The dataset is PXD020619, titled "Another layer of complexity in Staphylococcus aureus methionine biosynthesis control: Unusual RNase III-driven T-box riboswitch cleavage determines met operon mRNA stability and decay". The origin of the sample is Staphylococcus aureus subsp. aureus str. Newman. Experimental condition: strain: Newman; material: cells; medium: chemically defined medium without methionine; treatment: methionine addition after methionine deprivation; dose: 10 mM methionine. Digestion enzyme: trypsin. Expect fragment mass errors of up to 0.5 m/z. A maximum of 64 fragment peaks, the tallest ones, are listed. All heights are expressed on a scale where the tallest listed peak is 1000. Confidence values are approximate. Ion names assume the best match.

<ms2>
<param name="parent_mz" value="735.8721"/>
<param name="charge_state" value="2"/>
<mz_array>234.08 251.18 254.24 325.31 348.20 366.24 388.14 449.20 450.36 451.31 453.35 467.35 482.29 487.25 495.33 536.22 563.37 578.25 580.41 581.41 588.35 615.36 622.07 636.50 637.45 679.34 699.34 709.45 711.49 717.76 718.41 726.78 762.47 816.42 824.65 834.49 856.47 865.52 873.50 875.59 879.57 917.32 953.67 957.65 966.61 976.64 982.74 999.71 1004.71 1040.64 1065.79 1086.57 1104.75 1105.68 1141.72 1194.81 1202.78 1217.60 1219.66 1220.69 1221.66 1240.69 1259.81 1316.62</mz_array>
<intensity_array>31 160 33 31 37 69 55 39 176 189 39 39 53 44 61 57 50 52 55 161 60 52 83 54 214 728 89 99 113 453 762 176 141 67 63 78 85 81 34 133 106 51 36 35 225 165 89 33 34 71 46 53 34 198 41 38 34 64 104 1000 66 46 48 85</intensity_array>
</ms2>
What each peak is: y2 +VK[+8.0142] 254.24 | y5 +TEM 615.36 | y6 +F 762.47 | y7 +L 875.59 | y8 +T 976.64 | y9 +E 1105.68 | y10 +D 1220.69 | y11++ +H 679.34 | b2 +LH 251.18 | b3 +D 366.24 | b4 +E 495.33 | b6 +TL 709.45 | b7 +F 856.47 | b8 +T 957.65 | b9 +E 1086.57 | b10 +M 1217.60 | b11 +V 1316.62 | y10-H2O 1202.78 | b3-H2O 348.20 | b5-H2O 578.25 | a4 467.35 | p-H2O++ 726.78 | y10 M+1 1221.66
First choice: LHDETLFTEMVK[+8.0142] - 0.99
Molecular formula: C59[13C]6H103N13[15N]2O21S
Monoisotopic mass: 1469.7316 Da
Precursor error: -1.3 ppm
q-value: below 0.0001
Observed mass: 1469.730 Da